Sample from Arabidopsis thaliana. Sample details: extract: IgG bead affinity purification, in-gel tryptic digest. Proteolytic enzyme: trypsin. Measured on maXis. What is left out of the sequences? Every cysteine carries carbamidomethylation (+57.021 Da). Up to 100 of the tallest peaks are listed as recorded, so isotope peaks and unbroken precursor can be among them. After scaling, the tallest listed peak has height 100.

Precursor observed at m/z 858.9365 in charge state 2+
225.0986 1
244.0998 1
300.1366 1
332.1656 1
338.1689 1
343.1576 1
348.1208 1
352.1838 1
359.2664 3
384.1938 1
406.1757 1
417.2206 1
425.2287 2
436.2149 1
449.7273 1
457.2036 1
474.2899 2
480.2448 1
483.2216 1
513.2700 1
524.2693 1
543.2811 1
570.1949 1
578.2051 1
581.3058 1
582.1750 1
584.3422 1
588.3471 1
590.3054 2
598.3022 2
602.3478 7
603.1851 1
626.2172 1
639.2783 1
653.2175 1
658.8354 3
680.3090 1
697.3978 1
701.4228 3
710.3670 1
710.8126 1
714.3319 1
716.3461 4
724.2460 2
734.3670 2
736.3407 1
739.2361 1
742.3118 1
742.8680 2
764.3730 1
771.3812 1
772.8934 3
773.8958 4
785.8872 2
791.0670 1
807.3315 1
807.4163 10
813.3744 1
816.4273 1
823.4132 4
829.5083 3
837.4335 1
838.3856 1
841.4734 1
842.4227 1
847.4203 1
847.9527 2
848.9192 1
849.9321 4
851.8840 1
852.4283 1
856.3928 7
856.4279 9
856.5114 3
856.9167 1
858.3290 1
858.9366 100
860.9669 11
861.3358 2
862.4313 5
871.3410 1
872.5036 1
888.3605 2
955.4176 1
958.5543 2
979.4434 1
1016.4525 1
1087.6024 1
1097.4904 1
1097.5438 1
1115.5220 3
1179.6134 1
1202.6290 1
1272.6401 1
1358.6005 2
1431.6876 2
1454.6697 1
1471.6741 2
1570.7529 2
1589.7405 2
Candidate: ATLDNDEEKVGADIVK, 99%
PTMs: none; Molecular formula: C72H121N19O29; Calculated mass: 1715.8578 Da; Precursor error: +0.4 ppm; Intensity explained: 57%
Peak identities:
343.16  int(LDN)
359.27  y3+
474.29  y4+
584.34  y6-H2O+
602.35  y6+
658.84  y12++
701.42  y7+
716.35  y13++
736.34  b14++
764.37  y14-NH3++
772.89  y14++
785.89  b15++
823.41  y15++
829.51  y8+
849.93  precursor-H2O++
858.94  precursor++
871.34  b8-NH3+
888.36  b8+
958.55  y9+
1016.45  b9+
1087.60  y10+
1097.49  b10-H2O+
1115.52  b10+
1202.63  y11+
1358.60  b13+
1431.69  y13+
1454.67  b14-NH3+
1471.67  b14+
1570.75  b15+